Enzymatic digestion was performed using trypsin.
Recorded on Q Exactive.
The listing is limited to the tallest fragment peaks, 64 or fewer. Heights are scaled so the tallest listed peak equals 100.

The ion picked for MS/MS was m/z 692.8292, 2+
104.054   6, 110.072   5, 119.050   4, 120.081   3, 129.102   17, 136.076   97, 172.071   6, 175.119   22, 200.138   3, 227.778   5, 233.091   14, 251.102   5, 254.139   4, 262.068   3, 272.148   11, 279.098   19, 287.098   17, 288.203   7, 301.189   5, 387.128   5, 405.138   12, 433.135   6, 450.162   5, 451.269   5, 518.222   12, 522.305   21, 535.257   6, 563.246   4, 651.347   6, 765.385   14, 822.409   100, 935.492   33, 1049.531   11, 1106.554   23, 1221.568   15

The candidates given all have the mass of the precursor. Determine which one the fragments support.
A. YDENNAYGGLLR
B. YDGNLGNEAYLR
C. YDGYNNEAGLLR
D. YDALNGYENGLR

B, that is, YDGNLGNEAYLR. Count of matched b and y ions: 5 for A, 13 for B, 6 for C and 5 for D.

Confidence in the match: near certain, 99%
Peak assignments: 175.119: y1, 288.203: y2, 451.269: y3, 522.305: y4, 651.347: y5, 765.385: y6, 822.409: y7, 935.492: y8, 1049.531: y9, 1106.554: y10, 279.098: b2, 450.162: b4, 563.246: b5, 433.135: b4-NH3, 251.102: a2, 172.071: internal-GN, 287.098: internal-DGN, 136.076: immonium Y